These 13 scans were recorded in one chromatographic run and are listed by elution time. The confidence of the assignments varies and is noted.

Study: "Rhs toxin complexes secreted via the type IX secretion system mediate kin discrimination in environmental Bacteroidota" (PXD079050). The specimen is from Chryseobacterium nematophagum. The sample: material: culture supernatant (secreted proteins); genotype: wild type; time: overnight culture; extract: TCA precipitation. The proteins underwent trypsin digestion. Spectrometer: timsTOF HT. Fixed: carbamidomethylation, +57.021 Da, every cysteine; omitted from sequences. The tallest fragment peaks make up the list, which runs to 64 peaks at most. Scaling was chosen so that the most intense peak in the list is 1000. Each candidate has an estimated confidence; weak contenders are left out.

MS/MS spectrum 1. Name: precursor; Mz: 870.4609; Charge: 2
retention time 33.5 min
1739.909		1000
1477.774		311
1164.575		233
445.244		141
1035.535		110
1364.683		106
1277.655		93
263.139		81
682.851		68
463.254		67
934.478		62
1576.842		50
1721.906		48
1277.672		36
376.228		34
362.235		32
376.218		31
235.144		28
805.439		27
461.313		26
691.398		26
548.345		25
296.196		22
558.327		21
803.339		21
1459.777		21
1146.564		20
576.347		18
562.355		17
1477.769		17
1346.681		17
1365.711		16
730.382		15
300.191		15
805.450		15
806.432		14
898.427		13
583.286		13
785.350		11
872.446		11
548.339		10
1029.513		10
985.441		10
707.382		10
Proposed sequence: VYISSDGTSERLVASR, 60%
Assignments: y12 = 1277.66, y13 = 1364.68, y13++ = 682.85, y14 = 1477.77, b2 = 263.14, b3 = 376.23, b4 = 463.25, y13-H2O = 1346.68, y14-H2O = 1459.78, y14-H2O++ = 730.38, b4-H2O = 445.24, a2 = 235.14, precursor = 1739.91

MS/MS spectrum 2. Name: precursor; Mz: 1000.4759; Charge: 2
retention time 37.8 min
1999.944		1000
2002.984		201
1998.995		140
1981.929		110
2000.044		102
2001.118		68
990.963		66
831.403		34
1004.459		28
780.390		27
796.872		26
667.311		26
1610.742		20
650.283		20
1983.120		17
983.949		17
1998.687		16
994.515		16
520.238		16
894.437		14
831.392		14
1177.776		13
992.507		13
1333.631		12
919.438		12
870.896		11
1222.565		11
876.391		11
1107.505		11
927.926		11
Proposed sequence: FLENYLNTSSPTGYEHK, 90%
Calculated monoisotopic mass: 1998.9323 Da
Share of listed intensity explained: 57%
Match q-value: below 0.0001
Order taken from the database: F1-E3, N4-Y5, T8-S10, P11-K17
Assignments: y7 = 831.40, y12 = 1333.63, y14 = 1610.74, b5 = 667.31, b6 = 780.39, b7 = 894.44, y14-H2O++ = 796.87, b5-NH3 = 650.28, precursor = 1999.94

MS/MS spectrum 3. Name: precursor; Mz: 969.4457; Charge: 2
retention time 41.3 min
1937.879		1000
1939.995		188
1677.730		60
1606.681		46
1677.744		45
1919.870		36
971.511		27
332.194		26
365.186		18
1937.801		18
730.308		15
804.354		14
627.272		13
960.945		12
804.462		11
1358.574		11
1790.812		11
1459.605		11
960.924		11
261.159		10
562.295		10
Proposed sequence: FLAFTEGCKEQFDMSK, 90%
Calculated monoisotopic mass: 1936.8699 Da
Share of listed intensity explained: 78%
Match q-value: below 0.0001
Order taken from the database: E6-Q11, F12-D13, M14-K16
Assignments: y3 = 365.19, y5 = 627.27, y11 = 1358.57, y12 = 1459.61, y12++ = 730.31, y13 = 1606.68, y14 = 1677.73, y15 = 1790.81, b2 = 261.16, b3 = 332.19, b5-H2O = 562.30, precursor-NH3++ = 960.92, precursor = 1937.88

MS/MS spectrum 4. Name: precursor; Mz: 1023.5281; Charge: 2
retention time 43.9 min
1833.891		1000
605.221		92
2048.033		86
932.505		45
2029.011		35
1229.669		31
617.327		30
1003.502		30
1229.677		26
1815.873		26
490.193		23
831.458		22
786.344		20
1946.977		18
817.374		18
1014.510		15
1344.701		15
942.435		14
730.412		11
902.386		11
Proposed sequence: VIPYNDDPSITTIQDINK, 90%
Calculated monoisotopic mass: 2045.0317 Da
Share of listed intensity explained: 85%
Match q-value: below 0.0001
Order taken from the database: P3-D6, P8-I10, Q14-K18
Assignments: y5 = 617.33, y6 = 730.41, y7 = 831.46, y8 = 932.51, y11 = 1229.68, y12 = 1344.70, y16 = 1833.89, y17 = 1946.98, b7 = 817.37, y16-H2O = 1815.87, PYND internal = 490.19, PYNDD internal = 605.22

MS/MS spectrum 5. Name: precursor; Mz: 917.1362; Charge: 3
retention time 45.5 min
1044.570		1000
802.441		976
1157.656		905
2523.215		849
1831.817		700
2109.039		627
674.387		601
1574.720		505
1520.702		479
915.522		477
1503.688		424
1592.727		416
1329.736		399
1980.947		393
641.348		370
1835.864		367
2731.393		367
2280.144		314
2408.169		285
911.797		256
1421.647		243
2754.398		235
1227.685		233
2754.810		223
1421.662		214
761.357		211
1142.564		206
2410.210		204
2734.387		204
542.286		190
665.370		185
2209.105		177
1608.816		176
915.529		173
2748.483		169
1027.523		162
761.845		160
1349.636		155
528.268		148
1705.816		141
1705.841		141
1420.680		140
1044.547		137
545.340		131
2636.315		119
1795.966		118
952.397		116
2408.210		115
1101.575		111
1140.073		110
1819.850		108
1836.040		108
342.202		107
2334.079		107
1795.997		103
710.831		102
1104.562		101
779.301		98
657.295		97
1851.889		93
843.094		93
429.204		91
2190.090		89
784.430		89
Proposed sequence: LLDEAVKEEDYDTALEIQEEIKR, 99%
Calculated monoisotopic mass: 2748.3705 Da
Share of listed intensity explained: 59%
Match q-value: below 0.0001
Order taken from the database: Y11-D12, I21-R23
Assignments: y4 = 545.34, y5 = 674.39, y6 = 802.44, y7 = 915.53, y8 = 1044.57, y9 = 1157.66, y11 = 1329.74, y11++ = 665.37, y15 = 1851.89, y16 = 1980.95, y17 = 2109.04, y18++ = 1104.56, y19++ = 1140.07, y20 = 2408.17, y21 = 2523.22, y22 = 2636.32, b3 = 342.20, b5 = 542.29, b6 = 641.35, b9 = 1027.52, b10 = 1142.56, b12++ = 710.83, b13++ = 761.36, b14 = 1592.73, b15 = 1705.82, b20 = 2334.08, y6-H2O = 784.43, y18-H2O = 2190.09, b13-H2O = 1503.69, b14-H2O = 1574.72

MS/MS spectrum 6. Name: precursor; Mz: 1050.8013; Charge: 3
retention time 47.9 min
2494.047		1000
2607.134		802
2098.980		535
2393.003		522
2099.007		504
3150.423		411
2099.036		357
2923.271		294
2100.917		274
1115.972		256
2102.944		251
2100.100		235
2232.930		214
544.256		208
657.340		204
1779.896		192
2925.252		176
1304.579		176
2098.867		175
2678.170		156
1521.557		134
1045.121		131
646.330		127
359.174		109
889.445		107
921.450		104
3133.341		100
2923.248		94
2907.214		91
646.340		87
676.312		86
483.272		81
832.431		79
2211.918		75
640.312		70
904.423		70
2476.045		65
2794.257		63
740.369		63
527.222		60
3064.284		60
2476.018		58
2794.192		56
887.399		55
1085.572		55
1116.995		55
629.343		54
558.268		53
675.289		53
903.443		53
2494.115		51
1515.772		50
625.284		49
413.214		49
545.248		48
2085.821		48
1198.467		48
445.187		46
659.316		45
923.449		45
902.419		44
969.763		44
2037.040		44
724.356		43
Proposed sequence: VQMNAIAYPAQGLEIYCTDCLGGNM(ox)GCK, 60%
Assignments: y22 = 2494.05, y23 = 2607.13, y24 = 2678.17, y26 = 2923.25, b3 = 359.17, b5 = 544.26, b6 = 657.34, y7-CH4SO = 675.29, y22-H2O = 2476.05, b6-NH3 = 640.31, a6 = 629.34, precursor-NH3+++ = 1045.12, QMNA internal = 445.19

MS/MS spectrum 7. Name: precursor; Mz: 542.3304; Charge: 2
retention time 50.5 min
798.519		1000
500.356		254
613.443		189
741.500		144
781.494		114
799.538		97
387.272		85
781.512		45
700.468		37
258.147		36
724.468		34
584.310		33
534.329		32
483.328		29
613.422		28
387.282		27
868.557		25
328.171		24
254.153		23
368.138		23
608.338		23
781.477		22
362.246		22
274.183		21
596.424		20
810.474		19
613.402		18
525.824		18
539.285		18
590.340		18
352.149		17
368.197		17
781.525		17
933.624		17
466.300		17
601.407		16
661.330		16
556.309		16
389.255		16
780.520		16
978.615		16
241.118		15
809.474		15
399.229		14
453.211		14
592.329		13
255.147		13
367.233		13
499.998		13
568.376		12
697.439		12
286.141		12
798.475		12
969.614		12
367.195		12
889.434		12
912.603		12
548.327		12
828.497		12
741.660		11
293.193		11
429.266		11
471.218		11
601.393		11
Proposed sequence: NGKGQVLLVR, 90%
Calculated monoisotopic mass: 1082.6560 Da
Share of listed intensity explained: 16%
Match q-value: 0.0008
Order taken from the database: K3-V6, V9-R10
Assignments: y2 = 274.18, y3 = 387.27, y4 = 500.36, y8 = 912.60, y9 = 969.61, b6 = 584.31, b8 = 810.47, y4-NH3 = 483.33

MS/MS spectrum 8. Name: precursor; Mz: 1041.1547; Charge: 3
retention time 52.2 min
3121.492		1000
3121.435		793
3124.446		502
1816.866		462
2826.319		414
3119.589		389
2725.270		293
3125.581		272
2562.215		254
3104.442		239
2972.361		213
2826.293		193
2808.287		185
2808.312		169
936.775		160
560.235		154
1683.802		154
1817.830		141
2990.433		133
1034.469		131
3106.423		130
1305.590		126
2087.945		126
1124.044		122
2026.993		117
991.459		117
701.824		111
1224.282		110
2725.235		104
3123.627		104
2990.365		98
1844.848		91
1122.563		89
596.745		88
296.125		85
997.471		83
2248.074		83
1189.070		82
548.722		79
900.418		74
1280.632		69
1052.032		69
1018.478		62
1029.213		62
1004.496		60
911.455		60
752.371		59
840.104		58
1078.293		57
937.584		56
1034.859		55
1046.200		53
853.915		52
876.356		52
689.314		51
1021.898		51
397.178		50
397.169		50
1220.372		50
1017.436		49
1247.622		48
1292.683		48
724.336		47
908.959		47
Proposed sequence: CFDSNDKEVPIPPNYKDLIMNAYTYN, 90%
Calculated monoisotopic mass: 3120.4209 Da
Share of listed intensity explained: 37%
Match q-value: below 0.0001
Order taken from the database: C1-V9, P13-I19, N21-A22, Y25-N26
Assignments: y2 = 296.13, y3 = 397.17, y4 = 560.24, y7 = 876.36, y15 = 1816.87, y17 = 2026.99, b10++ = 596.75, b11 = 1305.59, b12++ = 701.82, b20++ = 1189.07, b22 = 2562.22, b23 = 2725.27, b24 = 2826.32, y15-NH3++ = 900.42, b24-H2O = 2808.31, b25-NH3 = 2972.36, precursor = 3121.44

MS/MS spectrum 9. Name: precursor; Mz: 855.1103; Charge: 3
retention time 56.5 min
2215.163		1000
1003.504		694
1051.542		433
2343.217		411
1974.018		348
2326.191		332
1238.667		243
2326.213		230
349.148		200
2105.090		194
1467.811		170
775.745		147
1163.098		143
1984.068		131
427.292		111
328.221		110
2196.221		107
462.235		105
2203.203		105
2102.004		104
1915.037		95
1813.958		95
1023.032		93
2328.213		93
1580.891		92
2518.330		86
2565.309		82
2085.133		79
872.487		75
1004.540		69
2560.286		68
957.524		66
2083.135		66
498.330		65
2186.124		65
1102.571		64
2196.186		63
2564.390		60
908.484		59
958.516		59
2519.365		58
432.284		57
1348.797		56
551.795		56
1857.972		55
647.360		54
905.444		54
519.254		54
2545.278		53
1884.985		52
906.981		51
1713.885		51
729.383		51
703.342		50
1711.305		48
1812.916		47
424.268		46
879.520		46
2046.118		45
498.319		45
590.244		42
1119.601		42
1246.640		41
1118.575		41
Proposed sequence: GYQLGADDYITKPFDTELLLYK, 90%
Calculated monoisotopic mass: 2562.2894 Da
Share of listed intensity explained: 48%
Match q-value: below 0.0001
Order taken from the database: G1-Y2, T11-K12, P13-D15, T16-K22
Assignments: y7 = 879.52, y10 = 1238.67, y12 = 1467.81, y13 = 1580.89, y14++ = 872.49, y16 = 1974.02, y17++ = 1023.03, y18++ = 1051.54, y19 = 2215.16, y20 = 2343.22, b3 = 349.15, b4 = 462.24, b5 = 519.25, y20-NH3 = 2326.19, y20-H2O++ = 1163.10, b13-NH3++ = 703.34, b20-H2O++ = 1118.58, PFDTE internal = 590.24

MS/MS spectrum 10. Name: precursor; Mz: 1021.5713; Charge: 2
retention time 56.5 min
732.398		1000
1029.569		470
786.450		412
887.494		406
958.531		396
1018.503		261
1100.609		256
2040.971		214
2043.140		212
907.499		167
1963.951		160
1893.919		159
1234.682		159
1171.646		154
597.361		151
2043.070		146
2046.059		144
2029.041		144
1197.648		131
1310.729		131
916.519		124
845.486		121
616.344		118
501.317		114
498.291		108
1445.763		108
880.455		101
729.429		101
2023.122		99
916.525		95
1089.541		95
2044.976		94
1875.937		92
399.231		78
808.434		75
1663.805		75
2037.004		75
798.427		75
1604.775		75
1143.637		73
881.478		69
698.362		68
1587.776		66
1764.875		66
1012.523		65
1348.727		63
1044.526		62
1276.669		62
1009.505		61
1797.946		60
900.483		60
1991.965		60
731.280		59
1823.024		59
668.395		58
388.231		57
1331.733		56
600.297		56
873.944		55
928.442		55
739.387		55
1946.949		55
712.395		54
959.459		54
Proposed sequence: VVLDAVNSTGGIAIPM(ox)LLDK, 90%
Calculated monoisotopic mass: 2041.1129 Da
Share of listed intensity explained: 27%
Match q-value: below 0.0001
Order taken from the database: V1-D4, G10-I12, P15-K20
Assignments: y6 = 732.40, y7 = 845.49, y8 = 916.52, y11 = 1143.64, y13 = 1331.73, y14 = 1445.76, y16++ = 808.43, b5 = 498.29, b6 = 597.36, b8 = 798.43, b13 = 1197.65, b14 = 1310.73, y6-CH4SO = 668.40, b9-H2O = 881.48

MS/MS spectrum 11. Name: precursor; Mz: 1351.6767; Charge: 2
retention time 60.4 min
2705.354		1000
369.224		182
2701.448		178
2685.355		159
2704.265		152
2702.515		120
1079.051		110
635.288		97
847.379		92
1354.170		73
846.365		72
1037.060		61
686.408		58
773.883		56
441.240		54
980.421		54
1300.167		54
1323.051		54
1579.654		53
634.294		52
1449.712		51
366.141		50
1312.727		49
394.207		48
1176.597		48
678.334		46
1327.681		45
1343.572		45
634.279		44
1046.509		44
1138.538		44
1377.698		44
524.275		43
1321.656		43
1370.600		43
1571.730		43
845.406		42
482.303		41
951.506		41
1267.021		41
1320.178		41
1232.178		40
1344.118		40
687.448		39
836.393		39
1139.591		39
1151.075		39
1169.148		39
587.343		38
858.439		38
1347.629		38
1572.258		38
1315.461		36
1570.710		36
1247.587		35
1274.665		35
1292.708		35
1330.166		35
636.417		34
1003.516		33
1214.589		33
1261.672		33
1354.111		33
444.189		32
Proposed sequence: IGM(ox)GTASPDPSALLDLTSTGDGFLPPR, 90%
Calculated monoisotopic mass: 2701.3269 Da
Share of listed intensity explained: 13%
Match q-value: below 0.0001
Order taken from the database: I1-S7, P8-D9, P10-L13, D15-T17, S18-T19, G20-D21, G22-F23, P25-R27
Assignments: y3 = 369.22, y4 = 482.30, y6 = 686.41, y8 = 858.44, y10 = 1046.51, b7 = 634.29, b9 = 846.37, b13 = 1214.59, b14 = 1327.68

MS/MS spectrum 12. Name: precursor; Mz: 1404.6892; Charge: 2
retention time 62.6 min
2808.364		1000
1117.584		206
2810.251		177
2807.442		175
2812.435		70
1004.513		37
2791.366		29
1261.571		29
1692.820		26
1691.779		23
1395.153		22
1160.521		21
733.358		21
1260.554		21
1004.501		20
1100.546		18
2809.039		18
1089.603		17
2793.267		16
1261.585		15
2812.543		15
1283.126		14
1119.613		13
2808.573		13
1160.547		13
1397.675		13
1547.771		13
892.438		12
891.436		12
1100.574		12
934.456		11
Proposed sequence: LAGTQYEQLIPWFTPNDTPENAFR, 90%
Calculated monoisotopic mass: 2807.3555 Da
Share of listed intensity explained: 65%
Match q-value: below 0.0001
Order taken from the database: L1-Q8, P11-F13, P15-T18, P19-R24
Assignments: y6 = 733.36, y10 = 1160.52, y11 = 1261.59, y14 = 1691.78, b8 = 891.44, b9 = 1004.50, b10 = 1117.58, b13 = 1547.77, y19-H2O++ = 1160.55, b10-NH3 = 1100.57, precursor = 2808.36, b8 iso1 = 892.44

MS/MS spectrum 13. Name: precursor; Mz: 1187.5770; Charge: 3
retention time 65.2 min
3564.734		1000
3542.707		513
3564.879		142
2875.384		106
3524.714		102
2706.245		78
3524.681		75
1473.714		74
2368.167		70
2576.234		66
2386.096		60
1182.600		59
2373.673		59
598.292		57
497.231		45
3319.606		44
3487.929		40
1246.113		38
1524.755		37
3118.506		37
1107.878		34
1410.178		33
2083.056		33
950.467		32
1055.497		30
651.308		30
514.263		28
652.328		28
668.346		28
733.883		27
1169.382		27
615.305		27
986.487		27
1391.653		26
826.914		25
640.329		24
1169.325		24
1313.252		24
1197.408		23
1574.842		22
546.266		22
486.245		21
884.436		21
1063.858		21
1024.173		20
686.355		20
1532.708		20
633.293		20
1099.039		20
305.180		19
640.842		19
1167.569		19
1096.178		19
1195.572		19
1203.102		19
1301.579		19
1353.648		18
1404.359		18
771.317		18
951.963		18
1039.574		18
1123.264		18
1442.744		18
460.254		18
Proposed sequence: QLGGSATAGLESSMSTLAGNFDSVRDFVVTGAEASK, 90%
Calculated monoisotopic mass: 3559.7101 Da
Share of listed intensity explained: 18%
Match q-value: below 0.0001
Order taken from the database: Q1-L2, G3-S5, G9-E11, S12-T16, L17-V24, R25-E33, A34-K36
Assignments: y3 = 305.18, y12++ = 640.33, y20 = 2083.06, y25 = 2576.23, y28 = 2875.38, y29++ = 1473.71, y31 = 3118.51, y34 = 3319.61, b6 = 514.26, b7 = 615.31, b8 = 686.36, b6-NH3 = 497.23, b7-NH3 = 598.29, b8-H2O = 668.35, b12-NH3 = 1055.50, b28-NH3++ = 1391.65